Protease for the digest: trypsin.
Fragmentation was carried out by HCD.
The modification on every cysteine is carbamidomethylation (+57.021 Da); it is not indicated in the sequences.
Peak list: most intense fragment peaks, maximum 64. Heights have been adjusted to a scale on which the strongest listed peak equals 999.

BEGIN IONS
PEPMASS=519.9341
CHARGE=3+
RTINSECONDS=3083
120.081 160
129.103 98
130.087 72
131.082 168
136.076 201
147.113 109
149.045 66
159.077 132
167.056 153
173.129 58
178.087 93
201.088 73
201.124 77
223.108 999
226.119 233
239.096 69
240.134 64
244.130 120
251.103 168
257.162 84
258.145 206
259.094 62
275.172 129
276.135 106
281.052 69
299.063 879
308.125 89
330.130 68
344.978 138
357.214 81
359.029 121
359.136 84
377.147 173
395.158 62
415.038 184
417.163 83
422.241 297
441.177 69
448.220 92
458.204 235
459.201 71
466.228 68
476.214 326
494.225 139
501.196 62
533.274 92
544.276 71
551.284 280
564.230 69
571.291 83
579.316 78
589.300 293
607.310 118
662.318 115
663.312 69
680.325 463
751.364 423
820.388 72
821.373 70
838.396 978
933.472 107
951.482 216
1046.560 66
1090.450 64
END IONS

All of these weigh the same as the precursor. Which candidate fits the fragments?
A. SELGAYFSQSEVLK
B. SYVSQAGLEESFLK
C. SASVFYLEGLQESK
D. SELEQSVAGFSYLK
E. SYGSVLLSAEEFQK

E; SYGSVLLSAEEFQK. b and y ions matched: 1 for A, 2 for B, 3 for C, 2 for D and 13 for E.

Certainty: confident, 99%
Explained peaks: 147.113 = y1, 275.172 = y2, 422.241 = y3, 551.284 = y4, 680.325 = y5, 751.364 = y6, 838.396 = y7, 951.482 = y8, 251.103 = b2, 308.125 = b3, 395.158 = b4, 494.225 = b5, 607.310 = b6, 129.103 = y1-H2O, 130.087 = y1-NH3, 257.162 = y2-H2O, 258.145 = y2-NH3, 533.274 = y4-H2O, 662.318 = y5-H2O, 820.388 = y7-H2O, 821.373 = y7-NH3, 933.472 = y8-H2O, 1046.560 = y9-H2O, 377.147 = b4-H2O, 476.214 = b5-H2O, 589.300 = b6-H2O, 223.108 = a2, 466.228 = a5, 579.316 = a6, 131.082 = int. SA-CO, 159.077 = int. SA, 173.129 = int. LS-CO, 201.088 = int. AE, 201.124 = int. LS, 226.119 = int. GSV-H2O, 244.130 = int. GSV, 259.094 = int. EE, 276.135 = int. FQ, 330.130 = int. AEE, 357.214 = int. GSVL, 417.163 = int. SAEE, 120.081 = immonium F, 136.076 = immonium Y